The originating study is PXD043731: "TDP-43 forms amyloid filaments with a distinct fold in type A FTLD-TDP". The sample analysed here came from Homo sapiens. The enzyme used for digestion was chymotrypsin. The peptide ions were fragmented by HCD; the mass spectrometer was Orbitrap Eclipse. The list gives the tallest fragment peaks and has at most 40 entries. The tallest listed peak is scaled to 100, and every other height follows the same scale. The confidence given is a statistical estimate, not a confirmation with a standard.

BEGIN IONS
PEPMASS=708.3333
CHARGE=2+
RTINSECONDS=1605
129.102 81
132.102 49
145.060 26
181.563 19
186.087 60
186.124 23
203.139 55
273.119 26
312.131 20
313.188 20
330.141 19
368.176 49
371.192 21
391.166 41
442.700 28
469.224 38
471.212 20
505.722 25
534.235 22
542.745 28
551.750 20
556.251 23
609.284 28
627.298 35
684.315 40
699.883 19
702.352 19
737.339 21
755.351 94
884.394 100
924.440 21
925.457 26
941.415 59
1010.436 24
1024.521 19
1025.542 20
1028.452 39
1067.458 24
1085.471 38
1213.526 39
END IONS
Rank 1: VMHTSAGAEGSGQAL [high]
Calculated monoisotopic mass: 1414.6511 Da | Share of listed intensity explained: 74% | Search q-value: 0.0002 | Source protein: Collagen alpha-1(IV) chain (COL4A1, P02462) | Position in protein: 1584-1598 | Species: Homo sapiens | Stretches of unproven order: V1-H3
Identified fragments:
y1 132.10
y2 203.14
b3 368.18
b4 469.22
b5 556.25
b6 627.30
b7 684.32
b8 755.35
b9 884.39
b9++ 442.70
b10 941.42
b10++ 471.21
b11 1028.45
b12 1085.47
b13 1213.53
y3-H2O 313.19
y4-NH3 371.19
b6-H2O 609.28
b8-H2O 737.34
b11-H2O 1010.44
b11-H2O++ 505.72
b12-H2O 1067.46
b12-H2O++ 534.24
GS internal 145.06
GQ internal 186.09
SGQ internal 273.12
GSGQ internal 330.14